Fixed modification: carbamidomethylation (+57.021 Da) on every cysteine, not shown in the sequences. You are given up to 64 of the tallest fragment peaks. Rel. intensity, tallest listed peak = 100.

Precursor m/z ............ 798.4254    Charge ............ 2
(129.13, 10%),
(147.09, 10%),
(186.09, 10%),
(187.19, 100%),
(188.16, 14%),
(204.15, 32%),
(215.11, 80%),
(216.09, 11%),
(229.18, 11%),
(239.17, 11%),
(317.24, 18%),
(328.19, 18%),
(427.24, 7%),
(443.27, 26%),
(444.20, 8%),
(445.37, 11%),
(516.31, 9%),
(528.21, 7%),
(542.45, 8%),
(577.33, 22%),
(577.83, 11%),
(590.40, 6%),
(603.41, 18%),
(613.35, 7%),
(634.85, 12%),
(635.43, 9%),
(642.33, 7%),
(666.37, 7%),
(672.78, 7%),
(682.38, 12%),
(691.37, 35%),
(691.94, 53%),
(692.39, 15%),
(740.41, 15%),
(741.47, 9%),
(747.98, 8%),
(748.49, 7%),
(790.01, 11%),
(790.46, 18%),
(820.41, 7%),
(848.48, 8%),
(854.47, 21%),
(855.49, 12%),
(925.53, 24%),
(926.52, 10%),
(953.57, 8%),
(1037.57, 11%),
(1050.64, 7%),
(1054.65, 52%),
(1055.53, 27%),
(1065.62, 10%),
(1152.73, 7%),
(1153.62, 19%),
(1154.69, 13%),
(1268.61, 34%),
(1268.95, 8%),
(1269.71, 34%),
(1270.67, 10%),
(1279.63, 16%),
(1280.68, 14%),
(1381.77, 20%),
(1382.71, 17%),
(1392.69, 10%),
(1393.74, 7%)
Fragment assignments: a2 = 187.19, b2 = 215.11, y10 = 1054.65, y13++ = 691.37, y12 = 1268.61, y2 = 204.15, y10 isotope = 1055.53, b4 = 443.27, y9 = 925.53, y11++ = 577.33, y8 = 854.47, y13 = 1381.77, y11 = 1153.62, y3 = 317.24, y6 = 603.41, b3 = 328.19, y13 isotope = 1382.71, b12 = 1279.63, y7 = 740.41, b12 isotope = 1280.68, y11 isotope = 1154.69, y12++ = 634.85, y8 isotope = 855.49, y13-H2O++ = 682.38, y10-NH3 = 1037.57, y4 = 445.37, y1-H2O = 129.13, y2-H2O = 186.09, y1 = 147.09, y9 isotope = 926.52, b13 = 1392.69, y7 isotope = 741.47, y5 = 516.31, b4 isotope = 444.20, b5 = 542.45, y14++ = 747.98, b13 isotope = 1393.74, y4-H2O = 427.24
Best match: TIIDVEANHSAQLGK
Assignment confidence: 99%
Runners-up: none close
PTMs: none; Elemental formula: C68H114N20O24; Taxon: Nitrosopumilus maritimus; Precursor neutral mass: 1594.836 Da; Order taken from the database: none

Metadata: The specimen is from Nitrosopumilus maritimus SCM1. Proteins were cut into peptides with trypsin. Which instrument? Orbitrap Fusion. Fragments were measured at unit resolution, so match them within 0.5 m/z.